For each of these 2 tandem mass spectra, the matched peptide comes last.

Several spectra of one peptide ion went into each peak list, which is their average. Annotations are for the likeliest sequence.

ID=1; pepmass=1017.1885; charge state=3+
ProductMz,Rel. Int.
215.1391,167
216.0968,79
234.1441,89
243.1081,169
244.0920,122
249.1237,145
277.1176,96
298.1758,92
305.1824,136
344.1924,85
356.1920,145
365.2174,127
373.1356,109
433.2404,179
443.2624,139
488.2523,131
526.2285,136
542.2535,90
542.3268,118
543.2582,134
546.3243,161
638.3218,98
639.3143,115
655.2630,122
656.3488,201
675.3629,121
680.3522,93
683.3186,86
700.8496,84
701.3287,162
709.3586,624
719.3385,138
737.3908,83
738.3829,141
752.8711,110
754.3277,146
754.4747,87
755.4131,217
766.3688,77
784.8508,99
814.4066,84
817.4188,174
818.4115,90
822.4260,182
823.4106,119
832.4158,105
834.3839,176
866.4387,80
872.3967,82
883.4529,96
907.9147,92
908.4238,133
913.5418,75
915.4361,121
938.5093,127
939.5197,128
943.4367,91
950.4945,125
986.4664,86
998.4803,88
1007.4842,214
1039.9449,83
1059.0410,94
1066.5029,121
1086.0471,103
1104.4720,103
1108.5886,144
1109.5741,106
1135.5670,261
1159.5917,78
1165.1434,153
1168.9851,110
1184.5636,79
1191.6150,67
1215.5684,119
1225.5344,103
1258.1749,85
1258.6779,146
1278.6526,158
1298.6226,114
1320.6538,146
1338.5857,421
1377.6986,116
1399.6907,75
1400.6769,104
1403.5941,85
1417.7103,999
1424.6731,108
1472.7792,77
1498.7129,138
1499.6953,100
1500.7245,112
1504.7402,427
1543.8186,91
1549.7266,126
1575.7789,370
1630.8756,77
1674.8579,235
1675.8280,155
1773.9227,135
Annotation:
mz,ion
234.1441,y2
305.1824,y3
433.2404,y4
546.3243,y5
675.3629,y6
822.4260,y7
950.4945,y8
1135.5670,y10
1320.6538,y12
1417.7103,y13
709.3586,y13^2+
1504.7402,y14
752.8711,y14^2+
1575.7789,y15
1674.8579,y16
1773.9227,y17
1258.6779,y24^2+
215.1391,b2
1399.6907,y13-H2O
1400.6769,y13-NH3
700.8496,y13-NH3^2+
298.1758,b3-H2O
243.1081,internal-GQG
Hits:
1. LTTGC[Carboxymethyl]SVIVTGK[Carboxymethyl]VVASPGQGQQFEIQASK | 0.99

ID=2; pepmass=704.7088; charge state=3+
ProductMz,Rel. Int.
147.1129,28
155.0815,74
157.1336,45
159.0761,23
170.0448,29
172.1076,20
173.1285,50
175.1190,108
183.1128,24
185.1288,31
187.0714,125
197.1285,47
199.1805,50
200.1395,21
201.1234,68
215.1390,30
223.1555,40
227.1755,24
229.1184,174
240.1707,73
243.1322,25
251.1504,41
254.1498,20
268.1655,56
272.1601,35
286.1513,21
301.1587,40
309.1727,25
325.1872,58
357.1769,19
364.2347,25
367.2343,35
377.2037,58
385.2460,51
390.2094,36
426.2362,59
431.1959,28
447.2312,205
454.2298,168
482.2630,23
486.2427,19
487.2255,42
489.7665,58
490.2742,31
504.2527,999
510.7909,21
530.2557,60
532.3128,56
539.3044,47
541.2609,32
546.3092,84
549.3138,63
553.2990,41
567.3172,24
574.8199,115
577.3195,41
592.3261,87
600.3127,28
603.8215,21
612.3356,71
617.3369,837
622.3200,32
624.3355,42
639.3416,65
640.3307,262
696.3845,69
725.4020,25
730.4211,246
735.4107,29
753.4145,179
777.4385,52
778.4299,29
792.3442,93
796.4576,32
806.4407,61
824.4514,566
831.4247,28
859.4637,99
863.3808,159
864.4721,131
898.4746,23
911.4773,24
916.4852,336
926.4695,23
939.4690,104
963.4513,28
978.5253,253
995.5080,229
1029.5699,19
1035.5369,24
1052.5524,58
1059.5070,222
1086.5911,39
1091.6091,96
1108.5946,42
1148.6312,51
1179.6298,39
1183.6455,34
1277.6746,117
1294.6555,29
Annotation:
mz,ion
175.1190,y1
390.2094,y3
447.2312,y4
504.2527,y5
617.3369,y6
309.1727,y6^2+
730.4211,y7
859.4637,y8
916.4852,y9
1029.5699,y10
1086.5911,y11
1183.6455,y12
592.3261,y12^2+
201.1234,b2
272.1601,b3
286.1513,y2-NH3
486.2427,y5-H2O
487.2255,y5-NH3
600.3127,y6-NH3
898.4746,y9-H2O
725.4020,y15-NH3^2+
183.1128,b2-H2O
254.1498,b3-H2O
325.1872,b4-H2O
173.1285,a2
268.1655,internal-PGI
357.1769,internal-GIGE
454.2298,internal-PGIGE
567.3172,internal-PGIGEI
Hits:
1. TVAAM[Carbamidomethyl]DVLAPGIGEIIGGSQR | 0.85
2. TVAAMD[Carbamidomethyl]VLAPGIGEIIGGSQR | 0.15
Too few site-determining ions to place the modification firmly.

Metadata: Sample from Escherichia coli. Method used for fragmentation: HCD.